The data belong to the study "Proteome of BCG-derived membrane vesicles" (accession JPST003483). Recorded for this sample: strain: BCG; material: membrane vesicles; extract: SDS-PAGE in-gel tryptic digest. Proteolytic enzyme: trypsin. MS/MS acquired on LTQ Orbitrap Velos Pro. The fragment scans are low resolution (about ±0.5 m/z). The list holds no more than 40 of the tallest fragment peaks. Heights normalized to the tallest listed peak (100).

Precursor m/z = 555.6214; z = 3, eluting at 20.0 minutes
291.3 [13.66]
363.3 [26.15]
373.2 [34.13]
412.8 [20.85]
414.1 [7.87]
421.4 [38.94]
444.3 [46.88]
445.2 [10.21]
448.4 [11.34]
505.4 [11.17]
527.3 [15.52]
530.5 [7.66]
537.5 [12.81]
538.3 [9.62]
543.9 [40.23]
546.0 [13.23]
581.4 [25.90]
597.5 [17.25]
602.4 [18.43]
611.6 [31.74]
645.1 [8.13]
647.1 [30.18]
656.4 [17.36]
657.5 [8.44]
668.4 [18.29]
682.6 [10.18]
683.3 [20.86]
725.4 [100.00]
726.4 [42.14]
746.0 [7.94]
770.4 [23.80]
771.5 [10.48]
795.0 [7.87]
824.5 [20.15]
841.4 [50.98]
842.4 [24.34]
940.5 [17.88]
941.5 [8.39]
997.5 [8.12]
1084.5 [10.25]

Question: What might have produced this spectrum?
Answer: {"REQLENAVGSHAPTR": "99%"}

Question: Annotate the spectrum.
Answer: 291.3 is y5^2+, 363.3 is y7^2+, 373.2 is y3, 414.1 is b3, 421.4 is b7^2+, 444.3 is y4, 445.2 is y4 M+1, 448.4 is y9^2+, 505.4 is y10^2+, 527.3 is b4, 581.4 is y5, 602.4 is b11-H2O^2+, 611.6 is b11^2+, 647.1 is b12^2+, 656.4 is b5, 657.5 is b5 M+1, 668.4 is y6, 725.4 is y7, 726.4 is y7 M+1, 770.4 is b6, 771.5 is b6 M+1, 824.5 is y8, 841.4 is b7, 842.4 is b7 M+1, 940.5 is b8, 941.5 is b8 M+1, 997.5 is b9, 1084.5 is b10

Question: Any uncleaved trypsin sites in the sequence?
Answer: The chain stayed uncut after R1, which makes 1.

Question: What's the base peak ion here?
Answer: The identity of the m/z 725.4 peak is y7: the last 7 residues (GSHAPTR), charge 1+.